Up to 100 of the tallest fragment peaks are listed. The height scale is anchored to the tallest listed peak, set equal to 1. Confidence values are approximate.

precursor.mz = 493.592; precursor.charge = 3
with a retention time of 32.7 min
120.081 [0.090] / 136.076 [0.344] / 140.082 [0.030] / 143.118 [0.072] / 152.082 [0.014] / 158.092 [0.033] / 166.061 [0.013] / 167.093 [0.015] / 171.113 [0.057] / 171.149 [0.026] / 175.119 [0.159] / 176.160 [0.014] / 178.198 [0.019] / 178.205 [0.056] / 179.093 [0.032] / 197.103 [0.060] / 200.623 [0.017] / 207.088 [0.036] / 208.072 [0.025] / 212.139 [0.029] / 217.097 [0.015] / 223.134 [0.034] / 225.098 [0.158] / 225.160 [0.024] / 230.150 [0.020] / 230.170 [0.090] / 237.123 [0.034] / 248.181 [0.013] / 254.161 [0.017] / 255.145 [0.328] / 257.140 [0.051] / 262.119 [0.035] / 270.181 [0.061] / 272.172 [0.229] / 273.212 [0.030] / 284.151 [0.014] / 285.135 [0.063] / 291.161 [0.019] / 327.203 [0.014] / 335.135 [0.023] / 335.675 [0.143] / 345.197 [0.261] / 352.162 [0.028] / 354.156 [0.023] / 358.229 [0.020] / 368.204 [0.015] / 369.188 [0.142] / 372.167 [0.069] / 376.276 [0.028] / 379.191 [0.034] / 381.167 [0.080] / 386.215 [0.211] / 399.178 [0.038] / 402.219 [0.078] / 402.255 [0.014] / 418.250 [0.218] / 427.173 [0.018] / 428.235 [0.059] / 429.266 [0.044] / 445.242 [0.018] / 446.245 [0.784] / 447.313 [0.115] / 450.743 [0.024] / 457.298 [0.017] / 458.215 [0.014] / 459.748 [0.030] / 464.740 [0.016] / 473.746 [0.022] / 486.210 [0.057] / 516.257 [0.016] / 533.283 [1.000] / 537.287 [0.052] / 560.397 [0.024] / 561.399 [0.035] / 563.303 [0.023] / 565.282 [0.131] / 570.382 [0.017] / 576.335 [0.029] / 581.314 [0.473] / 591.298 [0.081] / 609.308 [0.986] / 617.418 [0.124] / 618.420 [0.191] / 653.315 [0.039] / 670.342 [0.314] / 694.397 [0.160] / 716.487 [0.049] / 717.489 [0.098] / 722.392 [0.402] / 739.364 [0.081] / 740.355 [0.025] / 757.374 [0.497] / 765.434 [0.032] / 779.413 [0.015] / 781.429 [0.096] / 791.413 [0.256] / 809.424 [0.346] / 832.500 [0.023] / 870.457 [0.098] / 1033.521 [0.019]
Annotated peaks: imm F = 120.081; imm Y = 136.076; y1-NH3 = 158.092; y1 = 175.119; internal SH-CO = 197.103; internal SH-H2O = 207.088; internal SH = 225.098; tag ion = 230.170; y2-H2O = 254.161; y2-NH3 = 255.145; internal HF-CO = 257.140; internal FN = 262.119; y2 = 272.172; internal HF = 285.135; y5++ = 335.675; b1 = 345.197; internal SHF-H2O = 354.156; y3-H2O = 368.204; y3-NH3 = 369.188; internal SHF = 372.167; y6++ = 379.191; y3 = 386.215; internal HFN = 399.178; a2 = 418.250; b2-H2O = 428.235; b2 = 446.245; b6-H2O++ = 464.740; b6++ = 473.746; internal SHFN = 486.210; y4-NH3 = 516.257; y4 = 533.283; a3 = 581.314; b3-H2O = 591.298; b3 = 609.308; y5-NH3 = 653.315; y5 = 670.342; a4 = 694.397; b4 = 722.392; y6-H2O = 739.364; y6-NH3 = 740.355; y6 = 757.374; a5 = 781.429; b5-H2O = 791.413; b5 = 809.424; y7 = 870.457; y8 = 1033.521
Candidate: [+229.1629]-DTYLSHFNPR (confidence 0.99)
Molecular formula: C64[13C]4H100N17[15N]O19
Calculated monoisotopic mass: 1477.7517 Da
Matched intensity: 81%
Backbone bonds with an ion: 9 of 9
Order not fixed by the main ion series: none

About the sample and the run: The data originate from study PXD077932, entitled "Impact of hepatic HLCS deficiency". The sample was obtained from Mus musculus. Sample details: run type: fraction series; material: liver; genotype: Hlcs floxed; time: 24 h fasted; tmt mix: eGFP-injected control and iCre-injected Hlcs liver knockout; fraction: 2. For digestion, trypsin was used. Fragment spectra were generated by HCD and measured on Orbitrap Fusion Lumos.